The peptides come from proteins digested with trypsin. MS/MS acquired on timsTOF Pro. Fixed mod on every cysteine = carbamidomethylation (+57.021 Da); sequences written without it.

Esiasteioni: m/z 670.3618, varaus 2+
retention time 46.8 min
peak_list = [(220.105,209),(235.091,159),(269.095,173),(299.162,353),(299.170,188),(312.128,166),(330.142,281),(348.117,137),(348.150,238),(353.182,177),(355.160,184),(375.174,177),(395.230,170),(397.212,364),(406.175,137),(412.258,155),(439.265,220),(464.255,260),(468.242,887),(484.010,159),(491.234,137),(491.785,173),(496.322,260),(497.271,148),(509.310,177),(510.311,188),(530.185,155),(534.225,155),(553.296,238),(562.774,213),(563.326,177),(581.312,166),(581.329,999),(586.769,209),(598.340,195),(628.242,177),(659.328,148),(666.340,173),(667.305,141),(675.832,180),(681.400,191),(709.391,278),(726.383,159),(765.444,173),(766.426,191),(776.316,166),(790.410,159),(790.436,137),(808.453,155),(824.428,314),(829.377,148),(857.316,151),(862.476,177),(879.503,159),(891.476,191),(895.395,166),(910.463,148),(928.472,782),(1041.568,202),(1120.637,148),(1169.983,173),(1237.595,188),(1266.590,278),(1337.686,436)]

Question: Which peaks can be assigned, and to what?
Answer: 299.170: b3, 330.142: y3-18, 348.150: y3, 395.230: b4-17, 397.212: int PIDA, 412.258: b4, 468.242: int PIDAA, 509.310: b5, 581.329: int PIDAAI, 790.436: b8-18, 808.453: b8, 862.476: b9-17, 879.503: b9, 910.463: y9-18, 928.472: y9, 1041.568: y10, 1120.637: b11

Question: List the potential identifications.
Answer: NAILPIDAAIQSN
Match confidence: 99%